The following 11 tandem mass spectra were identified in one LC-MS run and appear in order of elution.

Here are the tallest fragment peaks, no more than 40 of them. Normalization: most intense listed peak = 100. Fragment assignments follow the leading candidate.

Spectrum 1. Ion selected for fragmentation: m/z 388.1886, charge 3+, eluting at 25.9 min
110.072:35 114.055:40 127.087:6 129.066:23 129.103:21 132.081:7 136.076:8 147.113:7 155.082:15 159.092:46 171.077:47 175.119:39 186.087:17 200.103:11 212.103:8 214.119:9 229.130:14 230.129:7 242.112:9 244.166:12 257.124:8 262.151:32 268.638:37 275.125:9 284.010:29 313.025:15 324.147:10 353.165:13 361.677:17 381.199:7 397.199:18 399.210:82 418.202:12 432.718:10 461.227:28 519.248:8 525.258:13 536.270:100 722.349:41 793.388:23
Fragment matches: 110.072: H immonium, 114.055: b1, 129.066: internal GA, 159.092: W immonium, 171.077: b2, 175.119: y1, 186.087: internal GAG, 200.103: internal AGA, 214.119: a3, 242.112: b3, 257.124: internal GAGA, 262.151: y2, 268.638: y4(2+), 275.125: internal HH, 324.147: internal WH, 353.165: y5-NH3(2+), 361.677: y5(2+), 381.199: y3-H2O, 397.199: y6(2+), 399.210: y3, 432.718: y7(2+), 461.227: y8(2+), 519.248: y4-NH3, 525.258: y10(2+), 536.270: y4, 722.349: y5, 793.388: y6
ID: [Acetyl]-AGAGAAWHHSR
Posterior probability: 99%
Modifications: acetylation on the N-terminus | Elemental formula: C50H71N19O14 | Monoisotopic mass: 1161.5428 Da | Precursor neutral mass: 1161.544 Da

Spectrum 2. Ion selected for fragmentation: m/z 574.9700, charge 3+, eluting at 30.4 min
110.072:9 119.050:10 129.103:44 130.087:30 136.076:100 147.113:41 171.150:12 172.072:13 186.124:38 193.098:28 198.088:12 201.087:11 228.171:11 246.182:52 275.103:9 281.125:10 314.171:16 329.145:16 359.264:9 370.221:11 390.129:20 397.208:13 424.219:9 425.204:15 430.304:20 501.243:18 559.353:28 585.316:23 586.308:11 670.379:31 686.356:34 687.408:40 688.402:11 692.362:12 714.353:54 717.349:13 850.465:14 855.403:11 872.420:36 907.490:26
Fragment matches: 129.103: y1-H2O, 130.087: y1-NH3, 136.076: Y immonium, 147.113: y1, 201.087: internal EA, 228.171: y2-H2O, 246.182: y2, 314.171: internal EAI, 329.145: internal QEA, 359.264: y3, 430.304: y4, 559.353: y5, 670.379: y6-NH3, 687.408: y6, 850.465: y7, 907.490: y8
ID: [Acetyl]-TVKTNETGYQEAIVK
Posterior probability: 99%
Modifications: acetylation on the N-terminus | Elemental formula: C75H123N19O27 | Monoisotopic mass: 1721.8836 Da | Precursor neutral mass: 1721.888 Da

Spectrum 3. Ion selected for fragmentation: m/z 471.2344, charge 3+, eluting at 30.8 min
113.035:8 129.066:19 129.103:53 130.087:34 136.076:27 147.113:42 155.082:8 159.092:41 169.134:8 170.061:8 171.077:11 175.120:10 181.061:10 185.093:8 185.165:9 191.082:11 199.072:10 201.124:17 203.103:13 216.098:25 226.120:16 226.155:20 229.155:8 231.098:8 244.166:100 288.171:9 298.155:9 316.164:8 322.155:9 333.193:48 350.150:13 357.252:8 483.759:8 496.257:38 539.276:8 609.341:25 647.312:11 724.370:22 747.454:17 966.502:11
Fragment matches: 129.103: y1-H2O, 130.087: y1-NH3, 136.076: Y immonium, 147.113: y1, 159.092: W immonium, 199.072: b2-NH3, 203.103: internal TE-CO, 216.098: b2, 231.098: internal TE, 316.164: y2-NH3, 322.155: internal YW-CO, 333.193: y2, 350.150: internal YW, 483.759: y7(2+), 496.257: y3, 539.276: y8-H2O(2+), 609.341: y4, 647.312: y10-NH3(2+), 724.370: y5, 966.502: y7
ID: TNTENKDIYWK
Posterior probability: 99%
Modifications: none | Elemental formula: C63H94N16O21 | Monoisotopic mass: 1410.6779 Da | Precursor neutral mass: 1410.681 Da

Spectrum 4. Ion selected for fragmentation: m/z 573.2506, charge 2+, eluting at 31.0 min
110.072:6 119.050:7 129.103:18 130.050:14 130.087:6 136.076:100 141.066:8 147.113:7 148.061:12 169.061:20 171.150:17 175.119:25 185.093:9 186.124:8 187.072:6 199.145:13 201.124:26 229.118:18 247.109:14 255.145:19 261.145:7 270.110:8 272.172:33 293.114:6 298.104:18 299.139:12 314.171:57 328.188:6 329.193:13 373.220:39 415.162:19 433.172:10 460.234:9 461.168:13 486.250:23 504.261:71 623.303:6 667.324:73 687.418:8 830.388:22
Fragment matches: 136.076: Y immonium, 169.061: b2-H2O, 175.119: y1, 187.072: b2, 255.145: y2-NH3, 272.172: y2, 293.114: internal EY, 298.104: b3-H2O, 373.220: y3, 461.168: b4-H2O, 486.250: y4-H2O, 504.261: y4, 667.324: y5, 830.388: y6
ID: EGEYYMTPR
Posterior probability: 99%
Modifications: none | Elemental formula: C50H72N12O17S | Monoisotopic mass: 1144.4859 Da | Precursor neutral mass: 1144.487 Da

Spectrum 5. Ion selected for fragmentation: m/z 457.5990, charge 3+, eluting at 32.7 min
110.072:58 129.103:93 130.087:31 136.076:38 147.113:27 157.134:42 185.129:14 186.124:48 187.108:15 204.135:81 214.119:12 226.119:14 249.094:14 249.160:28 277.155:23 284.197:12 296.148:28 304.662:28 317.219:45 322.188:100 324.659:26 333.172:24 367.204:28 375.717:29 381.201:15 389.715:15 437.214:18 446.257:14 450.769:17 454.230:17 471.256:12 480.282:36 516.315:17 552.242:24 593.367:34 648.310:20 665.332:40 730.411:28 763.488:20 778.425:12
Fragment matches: 110.072: H immonium, 129.103: y1-H2O, 130.087: y1-NH3, 136.076: Y immonium, 147.113: y1, 186.124: y2-H2O, 187.108: y2-NH3, 204.135: y2, 214.119: internal NV, 226.119: b2-NH3, 249.160: internal IY-CO, 277.155: internal IY, 284.197: internal GII, 296.148: b5-NH3(2+), 304.662: b5(2+), 317.219: y3, 324.659: b6-NH3(2+), 333.172: b6(2+), 381.201: b7-NH3(2+), 389.715: b7(2+), 437.214: internal EHGI, 446.257: b8(2+), 450.769: y8(2+), 454.230: b4-NH3, 471.256: b4, 480.282: y4, 593.367: y5, 648.310: b6-NH3, 665.332: b6, 778.425: b7
ID: KNVEHGIIYIGK
Posterior probability: 99%
Modifications: none | Elemental formula: C63H103N17O17 | Monoisotopic mass: 1369.7718 Da | Precursor neutral mass: 1369.775 Da

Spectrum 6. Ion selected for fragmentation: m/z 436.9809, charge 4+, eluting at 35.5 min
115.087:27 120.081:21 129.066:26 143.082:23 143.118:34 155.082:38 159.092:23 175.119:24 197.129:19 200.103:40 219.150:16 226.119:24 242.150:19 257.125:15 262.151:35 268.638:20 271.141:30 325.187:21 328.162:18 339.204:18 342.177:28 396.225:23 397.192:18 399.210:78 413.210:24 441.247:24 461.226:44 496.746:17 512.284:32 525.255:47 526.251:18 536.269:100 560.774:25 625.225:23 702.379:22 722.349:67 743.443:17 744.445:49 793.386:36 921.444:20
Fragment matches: 115.087: a2, 129.066: internal AG, 143.082: b2, 159.092: W immonium, 175.119: y1, 200.103: internal AGA, 242.150: b3, 257.125: internal AGAG, 262.151: y2, 268.638: y4(2+), 271.141: internal AGAA, 399.210: y3, 441.247: b6, 461.226: y8(2+), 496.746: y9(2+), 512.284: b7, 525.255: y10(2+), 536.269: y4, 560.774: y11(2+), 722.349: y5, 793.386: y6, 921.444: y8
ID: AAVAGAALAGAGAAWHHSR
Posterior probability: 99%
Modifications: none | Elemental formula: C76H117N27O21 | Monoisotopic mass: 1743.8917 Da | Precursor neutral mass: 1743.894 Da

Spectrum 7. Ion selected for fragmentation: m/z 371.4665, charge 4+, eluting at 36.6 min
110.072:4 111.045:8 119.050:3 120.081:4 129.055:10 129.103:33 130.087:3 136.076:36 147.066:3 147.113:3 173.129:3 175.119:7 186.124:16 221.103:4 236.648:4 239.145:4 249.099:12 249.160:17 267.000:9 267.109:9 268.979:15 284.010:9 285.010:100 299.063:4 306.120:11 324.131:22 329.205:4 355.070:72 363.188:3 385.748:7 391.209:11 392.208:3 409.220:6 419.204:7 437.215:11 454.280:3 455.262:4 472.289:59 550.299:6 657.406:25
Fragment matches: 110.072: H immonium, 136.076: Y immonium, 175.119: y1, 186.124: internal GK, 236.648: y4(2+), 249.099: b2-H2O, 267.109: b2, 306.120: b3-H2O, 324.131: b3, 329.205: y6(2+), 385.748: y7(2+), 409.220: a4, 419.204: b4-H2O, 437.215: b4, 454.280: y4-H2O, 455.262: y4-NH3, 472.289: y4, 550.299: b5, 657.406: y6
ID: EHGIIYIGKPSLR
Posterior probability: 99%
Modifications: none | Elemental formula: C68H111N19O18 | Monoisotopic mass: 1481.8354 Da | Precursor neutral mass: 1481.837 Da

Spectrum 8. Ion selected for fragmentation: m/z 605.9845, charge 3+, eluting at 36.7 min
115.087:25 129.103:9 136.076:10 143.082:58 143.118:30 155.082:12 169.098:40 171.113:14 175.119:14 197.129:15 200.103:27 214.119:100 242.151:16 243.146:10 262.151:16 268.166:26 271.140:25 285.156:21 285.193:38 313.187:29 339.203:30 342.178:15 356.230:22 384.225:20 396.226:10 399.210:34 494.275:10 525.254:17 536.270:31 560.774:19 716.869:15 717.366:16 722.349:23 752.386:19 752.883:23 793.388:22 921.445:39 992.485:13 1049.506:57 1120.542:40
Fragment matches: 115.087: a2, 143.082: b2, 143.118: internal AV-CO, 171.113: internal AV, 175.119: y1, 200.103: internal AGA, 214.119: b3, 242.151: internal AAV, 262.151: y2, 271.140: internal AGAA, 285.193: a4, 313.187: b4, 356.230: a5, 384.225: b5, 399.210: y3, 494.275: b7-H2O, 525.254: y10(2+), 536.270: y4, 560.774: y11(2+), 716.869: y15(2+), 717.366: y15(2+) isotope, 722.349: y5, 752.386: y16(2+), 752.883: y16(2+) isotope, 793.388: y6, 921.445: y8, 992.485: y9, 1049.506: y10, 1120.542: y11
ID: AAAVAGAALAGAGAAWHHSR
Posterior probability: 99%
Modifications: none | Elemental formula: C79H122N28O22 | Monoisotopic mass: 1814.9288 Da | Precursor neutral mass: 1814.932 Da

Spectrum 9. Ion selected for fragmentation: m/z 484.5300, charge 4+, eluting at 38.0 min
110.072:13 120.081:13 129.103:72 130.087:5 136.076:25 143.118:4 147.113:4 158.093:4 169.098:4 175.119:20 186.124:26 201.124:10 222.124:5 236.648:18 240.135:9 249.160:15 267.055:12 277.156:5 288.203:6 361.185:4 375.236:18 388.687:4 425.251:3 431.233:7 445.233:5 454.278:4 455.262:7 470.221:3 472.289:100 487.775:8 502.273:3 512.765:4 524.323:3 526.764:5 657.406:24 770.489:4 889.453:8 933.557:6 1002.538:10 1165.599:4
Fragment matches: 110.072: H immonium, 136.076: Y immonium, 158.093: y1-NH3, 175.119: y1, 186.124: internal GK, 201.124: internal SL, 222.124: b2-H2O, 236.648: y4(2+), 240.135: b2, 249.160: internal IY-CO, 277.156: internal IY, 288.203: y2, 375.236: y3, 388.687: b7(2+), 445.233: b8(2+), 454.278: y4-H2O, 455.262: y4-NH3, 472.289: y4, 657.406: y6, 770.489: y7, 889.453: b8, 933.557: y8, 1002.538: b9, 1165.599: b10
ID: [Gln->pyro-Glu]-QKNVEHGIIYIGKPSLR
Posterior probability: 90%
Modifications: cyclisation to pyroglutamate on the N-terminus | Elemental formula: C88H143N25O24 | Monoisotopic mass: 1934.0738 Da | Precursor neutral mass: 1934.091 Da

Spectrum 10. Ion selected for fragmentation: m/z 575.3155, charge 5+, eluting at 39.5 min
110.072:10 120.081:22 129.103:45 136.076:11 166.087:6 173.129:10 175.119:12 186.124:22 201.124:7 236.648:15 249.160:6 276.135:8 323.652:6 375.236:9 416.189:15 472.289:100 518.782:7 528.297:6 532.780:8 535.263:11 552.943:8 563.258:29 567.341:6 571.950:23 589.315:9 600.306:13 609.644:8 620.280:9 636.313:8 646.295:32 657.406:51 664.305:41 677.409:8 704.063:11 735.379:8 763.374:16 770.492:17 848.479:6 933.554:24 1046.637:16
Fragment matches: 110.072: H immonium, 120.081: F immonium, 136.076: Y immonium, 173.129: internal TV-CO, 175.119: y1, 186.124: internal GK, 201.124: internal TV, 236.648: y4(2+), 323.652: b6-H2O(2+), 375.236: y3, 416.189: b4, 472.289: y4, 535.263: a5, 552.943: b15(3+), 563.258: b5, 571.950: b16(3+), 609.644: b17(3+), 636.313: a6, 646.295: b6-H2O, 657.406: y6, 664.305: b6, 677.409: y12(2+), 704.063: y19(3+), 735.379: a7, 763.374: b7, 770.492: y7, 848.479: y15(2+), 933.554: y8, 1046.637: y9
ID: RDGSFTVSAQKNVEHGIIYIGKPSLR
Posterior probability: 99%
Modifications: none | Elemental formula: C127H206N38O38 | Monoisotopic mass: 2871.5355 Da | Precursor neutral mass: 2871.541 Da

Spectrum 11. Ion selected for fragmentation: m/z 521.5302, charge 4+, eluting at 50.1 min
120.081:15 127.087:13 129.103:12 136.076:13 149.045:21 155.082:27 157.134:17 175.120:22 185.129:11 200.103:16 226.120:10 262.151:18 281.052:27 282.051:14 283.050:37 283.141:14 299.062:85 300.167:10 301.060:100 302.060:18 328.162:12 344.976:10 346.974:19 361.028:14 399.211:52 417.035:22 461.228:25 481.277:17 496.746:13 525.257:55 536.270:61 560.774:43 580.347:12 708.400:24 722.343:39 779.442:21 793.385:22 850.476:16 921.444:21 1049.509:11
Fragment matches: 127.087: a2, 155.082: b2, 157.134: internal LA-CO, 175.120: y1, 185.129: internal LA, 200.103: internal AGA, 262.151: y2, 399.211: y3, 461.228: y8(2+), 481.277: b6, 496.746: y9(2+), 525.257: y10(2+), 536.270: y4, 560.774: y11(2+), 580.347: b7, 708.400: b9, 722.343: y5, 779.442: b10, 793.385: y6, 850.476: b11, 921.444: y8, 1049.509: y10
ID: GPLAAAVAGAALAGAGAAWHHSR
Posterior probability: 99%
Modifications: none | Elemental formula: C92H143N31O25 | Monoisotopic mass: 2082.0871 Da | Precursor neutral mass: 2082.092 Da

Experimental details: Species: Homo sapiens. Tandem mass spectra were obtained by HCD.